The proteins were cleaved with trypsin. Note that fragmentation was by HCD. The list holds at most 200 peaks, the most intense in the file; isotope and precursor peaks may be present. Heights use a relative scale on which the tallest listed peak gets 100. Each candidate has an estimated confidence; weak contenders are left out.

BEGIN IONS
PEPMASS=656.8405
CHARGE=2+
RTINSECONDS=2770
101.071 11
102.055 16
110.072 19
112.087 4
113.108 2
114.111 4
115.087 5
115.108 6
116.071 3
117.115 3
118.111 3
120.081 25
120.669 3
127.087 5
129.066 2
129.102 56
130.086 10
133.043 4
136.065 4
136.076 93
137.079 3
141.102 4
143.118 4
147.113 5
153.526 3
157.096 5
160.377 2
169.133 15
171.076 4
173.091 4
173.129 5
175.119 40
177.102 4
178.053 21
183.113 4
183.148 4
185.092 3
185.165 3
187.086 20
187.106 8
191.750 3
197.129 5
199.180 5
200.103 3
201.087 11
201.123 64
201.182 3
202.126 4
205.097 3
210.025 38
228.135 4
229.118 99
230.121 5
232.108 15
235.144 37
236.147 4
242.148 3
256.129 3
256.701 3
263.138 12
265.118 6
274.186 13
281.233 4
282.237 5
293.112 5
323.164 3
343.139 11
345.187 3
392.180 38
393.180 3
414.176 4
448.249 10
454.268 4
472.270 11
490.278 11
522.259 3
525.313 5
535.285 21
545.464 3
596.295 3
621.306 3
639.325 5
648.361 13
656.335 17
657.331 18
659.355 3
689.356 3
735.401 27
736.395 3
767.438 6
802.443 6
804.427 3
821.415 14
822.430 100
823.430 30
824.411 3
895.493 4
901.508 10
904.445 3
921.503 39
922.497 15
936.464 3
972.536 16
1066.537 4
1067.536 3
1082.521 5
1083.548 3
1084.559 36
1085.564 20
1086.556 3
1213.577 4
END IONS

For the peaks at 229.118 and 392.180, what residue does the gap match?
It works out to 163.062, which fits tyrosine (Y) (residue mass 163.063).

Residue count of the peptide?
12 amino acid residues.

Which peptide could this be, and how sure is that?
VEYVSSLSSSVR
Confidence in the match: 99%
Runners-up: -

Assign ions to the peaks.
y(1) = 175.119 | y(2) = 274.186 | y(4) = 448.249 | y(5) = 535.285 | y(6) = 648.361 | y(7) = 735.401 | y(8) = 822.430 | y(9) = 921.503 | y(10) = 1084.559 | b(2) = 229.118 | b(3) = 392.180 | y(8)-H2O = 804.427 | y(10)-H2O = 1066.537 | a(2) = 201.123 | int. VS = 187.106 | int. YV-CO = 235.144 | int. YV = 263.138 | int. EY-CO = 265.118 | int. EY = 293.112 | immonium E = 102.055 | immonium R-NH3 = 112.087 | immonium Y = 136.076 | immonium Y isotope = 137.079 | a(2) isotope = 202.126 | b(2) isotope = 230.121 | int. YV-CO isotope = 236.147 | b(3) isotope = 393.180 | y(8) isotope = 823.430 | y(10)-H2O isotope = 1067.536 | y(10) isotope = 1085.564

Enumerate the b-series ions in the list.
b2 and b3.

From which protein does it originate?
Rho GTPase-activating protein 32 (ARHGAP32, A7KAX9), residues 1555 to 1566.

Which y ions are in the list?
y1, y2, y4, y5, y6, y7, y8, y9 and y10.

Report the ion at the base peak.
It is y(8) at m/z 822.430: the last 8 residues (SSLSSSVR), charge 1+.